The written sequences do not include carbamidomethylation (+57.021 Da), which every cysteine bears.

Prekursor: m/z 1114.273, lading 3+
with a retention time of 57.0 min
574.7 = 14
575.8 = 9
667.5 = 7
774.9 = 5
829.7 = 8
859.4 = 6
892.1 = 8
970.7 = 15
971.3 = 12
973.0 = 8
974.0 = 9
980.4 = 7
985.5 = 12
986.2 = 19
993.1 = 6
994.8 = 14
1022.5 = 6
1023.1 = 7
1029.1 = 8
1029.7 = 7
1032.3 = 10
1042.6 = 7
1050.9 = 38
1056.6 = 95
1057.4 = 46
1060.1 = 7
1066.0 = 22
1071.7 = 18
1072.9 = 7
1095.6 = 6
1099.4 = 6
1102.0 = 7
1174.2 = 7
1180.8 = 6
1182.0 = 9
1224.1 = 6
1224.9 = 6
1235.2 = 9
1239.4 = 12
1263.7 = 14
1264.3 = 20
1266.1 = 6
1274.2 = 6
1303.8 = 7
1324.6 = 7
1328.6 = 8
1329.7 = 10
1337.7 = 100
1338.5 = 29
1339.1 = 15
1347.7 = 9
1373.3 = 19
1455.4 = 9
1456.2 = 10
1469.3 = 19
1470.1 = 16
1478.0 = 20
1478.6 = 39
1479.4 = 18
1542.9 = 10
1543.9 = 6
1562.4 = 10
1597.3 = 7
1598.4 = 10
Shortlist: unassigned
Observed mass: 3339.797 Da

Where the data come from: The biological source of the sample is Mus musculus. Digest: trypsin. The instrument was LTQ Orbitrap Elite, and the fragmentation method was CID. Fragment masses are of low resolution, good to about 0.5 m/z.